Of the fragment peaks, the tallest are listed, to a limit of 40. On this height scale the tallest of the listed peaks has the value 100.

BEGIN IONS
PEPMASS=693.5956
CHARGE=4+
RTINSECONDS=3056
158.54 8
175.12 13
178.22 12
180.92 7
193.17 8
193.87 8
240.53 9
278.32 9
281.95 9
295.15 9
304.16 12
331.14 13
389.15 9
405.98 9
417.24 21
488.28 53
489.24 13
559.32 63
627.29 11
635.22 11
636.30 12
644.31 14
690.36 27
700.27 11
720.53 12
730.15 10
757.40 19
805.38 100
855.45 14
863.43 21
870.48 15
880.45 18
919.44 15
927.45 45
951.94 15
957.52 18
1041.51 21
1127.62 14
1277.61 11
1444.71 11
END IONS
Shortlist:
- AMKNQAILGNIGHFDNEIDMAALER - probable
Mods: none | Chemical formula: C118H191N35O38S2 | Calculated mass: 2770.3531 Da | Precursor error: +0.1 ppm | Matched intensity: 58% | Bond coverage: 11 of 24 | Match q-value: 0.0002 | From protein: Adenosylhomocysteinase (ahcY, A4ZHR8) | Organism: Mycolicibacterium smegmatis | Observed mass: 2770.353 Da
Peaks accounted for:
y7	805.38
y5	559.32
y4	488.28
b17^2	927.45
y6	690.36
b19^2	1041.51
y3	417.24
b7	757.40
b8	870.48
b6	644.31
y1	175.12
y2	304.16
b6-NH3	627.29
DMAA internal	389.15

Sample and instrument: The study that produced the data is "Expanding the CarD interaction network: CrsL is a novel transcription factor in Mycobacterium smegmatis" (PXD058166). Derived from Mycolicibacterium smegmatis. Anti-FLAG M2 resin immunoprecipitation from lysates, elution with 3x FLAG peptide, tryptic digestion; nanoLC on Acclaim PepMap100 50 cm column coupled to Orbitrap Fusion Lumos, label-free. Sample details: material: cells; genotype: wild type (untagged); time: stationary phase (24 h); medium: Middlebrook 7H9 with 0.2% glycerol and 0.05% Tween 80; extract: anti-FLAG immunoprecipitation eluate. The digest was prepared with trypsin. The peptide ions were fragmented by HCD; the mass spectrometer was Orbitrap Fusion Lumos.